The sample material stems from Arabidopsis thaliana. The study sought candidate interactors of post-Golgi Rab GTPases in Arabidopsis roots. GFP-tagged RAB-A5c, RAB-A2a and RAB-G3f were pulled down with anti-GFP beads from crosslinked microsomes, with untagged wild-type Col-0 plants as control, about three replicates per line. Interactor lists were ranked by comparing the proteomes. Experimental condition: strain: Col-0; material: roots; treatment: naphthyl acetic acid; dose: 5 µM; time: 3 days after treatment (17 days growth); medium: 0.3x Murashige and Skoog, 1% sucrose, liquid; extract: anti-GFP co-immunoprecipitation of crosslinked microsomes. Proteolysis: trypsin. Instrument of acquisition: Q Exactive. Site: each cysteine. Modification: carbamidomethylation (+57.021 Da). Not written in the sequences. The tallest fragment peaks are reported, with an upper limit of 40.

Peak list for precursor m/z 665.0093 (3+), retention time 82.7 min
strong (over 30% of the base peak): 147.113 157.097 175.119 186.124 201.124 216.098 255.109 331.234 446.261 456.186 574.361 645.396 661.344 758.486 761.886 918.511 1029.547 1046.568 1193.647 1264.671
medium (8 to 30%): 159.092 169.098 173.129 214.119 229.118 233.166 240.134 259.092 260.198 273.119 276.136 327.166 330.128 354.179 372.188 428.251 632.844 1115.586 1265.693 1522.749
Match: VGTNVEEAFQCIAKDALK (prob. 99%)
Modified residues: only the fixed ones; Calculated monoisotopic mass: 1991.9986 Da; Precursor mass error: +3.7 ppm; Intensity explained: 79%; Backbone bonds with an ion: 14 of 17
Peaks accounted for:
- 147.113: y(1)
- 157.097: b(2)
- 186.124: int(NV-28)
- 201.124: int(VE-28)
- 214.119: int(NV)
- 216.098: int(TN)
- 229.118: int(VE)
- 240.134: b(3)-18
- 255.109: int(GTN-18)
- 259.092: int(EE)
- 260.198: y(2)
- 273.119: int(GTN)
- 276.136: int(FQ)
- 330.128: int(EEA)
- 331.234: y(3)
- 354.179: b(4)-18
- 372.188: b(4)
- 428.251: y(4)-18
- 446.261: y(4)
- 574.361: y(5)
- 632.844: y(11)^2
- 645.396: y(6)
- 758.486: y(7)
- 761.886: y(13)^2
- 918.511: y(8)
- 1029.547: y(9)-17
- 1046.568: y(9)
- 1193.647: y(10)
- 1264.671: y(11)
- 1522.749: y(13)